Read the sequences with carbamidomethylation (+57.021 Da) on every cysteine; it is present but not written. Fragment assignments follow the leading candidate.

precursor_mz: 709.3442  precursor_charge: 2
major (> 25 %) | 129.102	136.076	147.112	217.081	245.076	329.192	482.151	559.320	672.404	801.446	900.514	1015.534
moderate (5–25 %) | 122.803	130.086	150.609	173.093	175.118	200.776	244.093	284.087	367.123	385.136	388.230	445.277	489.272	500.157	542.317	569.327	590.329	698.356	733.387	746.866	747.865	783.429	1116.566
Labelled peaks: 147.112 (y1+) | 445.277 (y4+) | 559.320 (y5+) | 672.404 (y6+) | 801.446 (y7+) | 900.514 (y8+) | 1015.534 (y9+) | 129.102 (y1-H2O+) | 130.086 (y1-NH3+) | 783.429 (y7-H2O+) | 284.087 (b3-H2O+) | 385.136 (b4-H2O+) | 500.157 (b5-H2O+) | 217.081 (internal DT)
Sequence: EGDTDVEINNALK (almost certain, 99%)
Calculated mass: 1416.6733 Da
Cleavages seen: 7 of 12

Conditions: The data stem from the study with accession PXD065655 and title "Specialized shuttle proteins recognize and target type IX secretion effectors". Species: Flavobacterium johnsoniae. Recorded for this sample: strain: CJ1827 (streptomycin-resistant derivative of ATCC 17061); material: cell lysate; medium: Casitone Yeast Extract (CYE); extract: anti-GFP co-immunoprecipitation after DSSO cross-linking. Peptides were produced with trypsin as the protease. Instrument: Q Exactive Plus. Fragment peaks have been charge-reduced to 1+ wherever their charge could be determined.